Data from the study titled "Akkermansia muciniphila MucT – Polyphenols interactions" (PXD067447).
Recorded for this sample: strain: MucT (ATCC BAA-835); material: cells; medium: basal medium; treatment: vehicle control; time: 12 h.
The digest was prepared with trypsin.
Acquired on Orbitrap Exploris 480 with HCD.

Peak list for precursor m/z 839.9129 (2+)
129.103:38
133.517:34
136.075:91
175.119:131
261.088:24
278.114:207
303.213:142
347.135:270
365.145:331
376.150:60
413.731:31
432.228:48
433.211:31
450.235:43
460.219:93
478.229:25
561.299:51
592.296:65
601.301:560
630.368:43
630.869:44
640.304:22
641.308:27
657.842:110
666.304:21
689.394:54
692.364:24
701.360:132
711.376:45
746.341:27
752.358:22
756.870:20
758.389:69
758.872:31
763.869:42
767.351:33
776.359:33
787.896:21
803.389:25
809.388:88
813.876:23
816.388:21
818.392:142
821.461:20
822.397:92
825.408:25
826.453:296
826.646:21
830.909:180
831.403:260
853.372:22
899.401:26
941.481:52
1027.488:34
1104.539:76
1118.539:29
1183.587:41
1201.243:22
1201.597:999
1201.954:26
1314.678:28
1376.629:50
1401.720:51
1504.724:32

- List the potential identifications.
  #1 YNSLPYDHKEEKR, very high

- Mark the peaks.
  {"Imm-Y": 136.075, "y1": 175.119, "b2-NH3": 261.088, "b2": 278.114, "y2": 303.213, "b3-H2O": 347.135, "b3": 365.145, "internal-PYD": 376.150, "y6²⁺": 413.731, "a4": 450.235, "b4-H2O": 460.219, "b4": 478.229, "y4": 561.299, "y9-H2O²⁺": 592.296, "y9²⁺": 601.301, "internal-PYDHK": 641.308, "y10²⁺": 657.842, "y5": 689.394, "y11²⁺": 701.360, "y12²⁺": 758.389, "y6": 826.453, "prec-H2O²⁺": 830.909, "prec-NH3²⁺": 831.403, "b7": 853.372, "y7": 941.481, "y8": 1104.539, "y9-H2O": 1183.587, "y9": 1201.597, "y10": 1314.678, "y11": 1401.720}

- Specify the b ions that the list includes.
  b2, b3, b4 and b7.

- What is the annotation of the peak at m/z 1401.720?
  The ion observed at m/z 1401.720 is y11. It represents the last 11 residues (SLPYDHKEEKR), charge 1+.

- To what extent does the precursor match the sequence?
  The calculated value is m/z 839.9128, and the resulting error is +0.1 ppm.